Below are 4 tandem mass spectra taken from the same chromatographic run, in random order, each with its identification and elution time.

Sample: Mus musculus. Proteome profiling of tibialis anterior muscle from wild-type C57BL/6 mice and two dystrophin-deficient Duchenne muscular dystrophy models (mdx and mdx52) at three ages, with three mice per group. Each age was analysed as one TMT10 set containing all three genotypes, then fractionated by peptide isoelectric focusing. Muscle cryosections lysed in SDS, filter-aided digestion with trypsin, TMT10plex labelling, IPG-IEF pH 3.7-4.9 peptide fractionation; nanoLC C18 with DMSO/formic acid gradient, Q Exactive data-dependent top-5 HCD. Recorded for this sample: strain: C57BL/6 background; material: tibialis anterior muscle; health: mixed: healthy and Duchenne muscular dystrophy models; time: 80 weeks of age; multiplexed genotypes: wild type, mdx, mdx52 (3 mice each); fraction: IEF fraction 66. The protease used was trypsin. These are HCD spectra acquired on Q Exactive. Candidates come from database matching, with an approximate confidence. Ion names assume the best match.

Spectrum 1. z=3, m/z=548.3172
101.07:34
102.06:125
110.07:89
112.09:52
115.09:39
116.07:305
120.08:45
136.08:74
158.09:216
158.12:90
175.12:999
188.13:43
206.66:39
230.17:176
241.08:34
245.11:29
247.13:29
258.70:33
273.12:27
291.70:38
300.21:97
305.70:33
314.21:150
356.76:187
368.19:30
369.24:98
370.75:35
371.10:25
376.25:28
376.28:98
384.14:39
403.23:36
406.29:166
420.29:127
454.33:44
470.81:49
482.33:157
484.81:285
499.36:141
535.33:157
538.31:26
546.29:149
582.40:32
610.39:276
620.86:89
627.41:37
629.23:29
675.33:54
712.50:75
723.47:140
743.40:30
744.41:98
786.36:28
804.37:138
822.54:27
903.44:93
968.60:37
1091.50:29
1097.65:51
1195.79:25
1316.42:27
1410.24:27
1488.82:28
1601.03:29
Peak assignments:
| m/z | ion |
|---|---|
| 101.07 | imm Q |
| 102.06 | imm E |
| 112.09 | imm R-NH3 |
| 158.09 | y1-NH3 |
| 175.12 | y1 |
| 230.17 | whole tag |
| 273.12 | y2-NH3 |
| 305.70 | b3-NH3²⁺ |
| 314.21 | b3²⁺ |
| 370.75 | b4²⁺ |
| 403.23 | y3 |
| 420.29 | b5²⁺ |
| 482.33 | b2-NH3 |
| 484.81 | b6²⁺ |
| 499.36 | b2 |
| 546.29 | y4 |
| 610.39 | b3-NH3 |
| 620.86 | b8²⁺ |
| 627.41 | b3 |
| 675.33 | y5 |
| 723.47 | b4-NH3 |
| 786.36 | y6-H2O |
| 804.37 | y6 |
| 822.54 | b5-NH3 |
| 903.44 | y7 |
| 968.60 | b6 |
| 1097.65 | b7 |
Best match: (+229.16)-RIQLVEEE(+14.02)LDR (0.90)
Retention time: 43.4 min

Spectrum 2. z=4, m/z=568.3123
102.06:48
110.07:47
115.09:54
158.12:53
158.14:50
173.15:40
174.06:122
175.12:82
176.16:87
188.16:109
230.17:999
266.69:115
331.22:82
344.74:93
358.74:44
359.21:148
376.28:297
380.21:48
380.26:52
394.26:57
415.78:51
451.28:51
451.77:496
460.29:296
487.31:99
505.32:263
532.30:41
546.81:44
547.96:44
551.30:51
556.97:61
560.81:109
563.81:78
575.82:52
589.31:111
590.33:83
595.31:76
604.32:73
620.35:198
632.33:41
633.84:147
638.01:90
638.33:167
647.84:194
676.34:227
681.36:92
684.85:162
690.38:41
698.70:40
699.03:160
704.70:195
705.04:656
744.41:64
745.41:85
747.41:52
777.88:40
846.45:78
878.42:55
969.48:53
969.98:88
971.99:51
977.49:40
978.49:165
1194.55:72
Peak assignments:
| m/z | ion |
|---|---|
| 102.06 | imm E |
| 230.17 | whole tag |
| 331.22 | a1 |
| 358.74 | b2²⁺ |
| 359.21 | b1 |
| 376.28 | y1 |
| 380.21 | y4-NH3²⁺ |
| 394.26 | b3²⁺ |
| 451.77 | b4²⁺ |
| 487.31 | y2-H2O |
| 505.32 | y2 |
| 532.30 | y7²⁺ |
| 560.81 | b5²⁺ |
| 563.81 | precursor-H2O⁴⁺ |
| 575.82 | y8²⁺ |
| 589.31 | b11³⁺ |
| 595.31 | b6-H2O²⁺ |
| 604.32 | b6²⁺ |
| 620.35 | y3 |
| 632.33 | b12³⁺ |
| 638.01 | y12³⁺ |
| 647.84 | b7²⁺ |
| 676.34 | y9-NH3²⁺ |
| 684.85 | y9²⁺ |
| 777.88 | y11²⁺ |
| 846.45 | y5-NH3 |
Best match: (+229.16)-EK(+229.16)ADW(+31.99)SSLSRDEK(+229.16) (0.90)
Retention time: 27.7 min

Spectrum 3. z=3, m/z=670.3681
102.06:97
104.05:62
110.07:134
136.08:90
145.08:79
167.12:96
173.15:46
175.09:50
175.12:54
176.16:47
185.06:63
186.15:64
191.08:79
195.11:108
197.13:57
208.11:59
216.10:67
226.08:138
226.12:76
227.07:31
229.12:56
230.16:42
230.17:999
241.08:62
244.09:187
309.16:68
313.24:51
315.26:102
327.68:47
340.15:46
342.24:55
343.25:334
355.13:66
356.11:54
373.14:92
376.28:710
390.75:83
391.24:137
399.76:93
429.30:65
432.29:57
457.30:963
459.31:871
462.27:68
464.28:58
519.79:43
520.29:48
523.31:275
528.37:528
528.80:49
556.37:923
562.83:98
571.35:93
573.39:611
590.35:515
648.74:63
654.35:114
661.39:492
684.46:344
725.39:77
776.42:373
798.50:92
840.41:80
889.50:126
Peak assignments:
| m/z | ion |
|---|---|
| 102.06 | imm E |
| 104.05 | imm M |
| 230.17 | whole tag |
| 327.68 | y3²⁺ |
| 376.28 | y1 |
| 390.75 | b5-H2O²⁺ |
| 391.24 | b5-NH3²⁺ |
| 399.76 | b5²⁺ |
| 459.31 | y2-CH4SO |
| 464.28 | b6²⁺ |
| 519.79 | b7-H2O²⁺ |
| 520.29 | b7-NH3²⁺ |
| 523.31 | y2 |
| 528.80 | b7²⁺ |
| 590.35 | y3-CH4SO |
| 654.35 | y3 |
| 661.39 | y4-CH4SO |
| 684.46 | b4 |
| 725.39 | y4 |
| 776.42 | y5-CH4SO |
| 798.50 | b5 |
| 840.41 | y5 |
| 889.50 | y6-CH4SO |
Best match: LNVK(+229.16)NEELDAMM(+15.99)K(+229.16) (0.98)
Retention time: 37.9 min

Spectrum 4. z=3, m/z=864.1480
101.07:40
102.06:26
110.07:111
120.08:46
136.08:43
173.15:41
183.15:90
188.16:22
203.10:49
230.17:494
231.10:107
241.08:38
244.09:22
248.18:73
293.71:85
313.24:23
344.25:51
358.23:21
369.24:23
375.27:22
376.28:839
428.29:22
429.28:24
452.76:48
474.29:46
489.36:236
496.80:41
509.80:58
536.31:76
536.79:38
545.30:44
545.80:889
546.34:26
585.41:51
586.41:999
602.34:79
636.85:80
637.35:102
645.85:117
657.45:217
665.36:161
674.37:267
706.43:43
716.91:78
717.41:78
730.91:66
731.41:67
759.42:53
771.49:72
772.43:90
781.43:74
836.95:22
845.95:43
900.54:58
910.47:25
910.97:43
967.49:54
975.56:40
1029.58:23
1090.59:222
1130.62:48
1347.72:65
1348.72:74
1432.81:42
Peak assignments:
| m/z | ion |
|---|---|
| 102.06 | imm E |
| 120.08 | imm F |
| 203.10 | internal-TE-CO |
| 230.17 | whole tag |
| 231.10 | internal-TE |
| 244.09 | internal-EN |
| 293.71 | y3²⁺ |
| 376.28 | y1 |
| 452.76 | b6²⁺ |
| 489.36 | y2 |
| 536.79 | b8-H2O²⁺ |
| 545.80 | b8²⁺ |
| 586.41 | y3 |
| 602.34 | b9²⁺ |
| 636.85 | b10-H2O²⁺ |
| 637.35 | b10-H2O²⁺ isotope |
| 645.85 | b10²⁺ |
| 657.45 | y4 |
| 665.36 | b11-H2O²⁺ |
| 674.37 | b11²⁺ |
| 730.91 | b12²⁺ |
| 731.41 | b12²⁺ isotope |
| 771.49 | y5 |
| 772.43 | b13-H2O²⁺ |
| 781.43 | b13²⁺ |
| 836.95 | b14-H2O²⁺ |
| 845.95 | b14²⁺ |
| 900.54 | y6 |
| 910.47 | b15²⁺ |
| 910.97 | b15²⁺ isotope |
| 967.49 | b16²⁺ |
| 975.56 | b7 |
| 1029.58 | y7 |
| 1090.59 | b8 |
| 1130.62 | y8 |
| 1347.72 | b11 |
| 1348.72 | b11 isotope |
Best match: (+229.16)-RIFNSGADLSGITEENAPLK(+229.16) (0.99)
Retention time: 47.5 min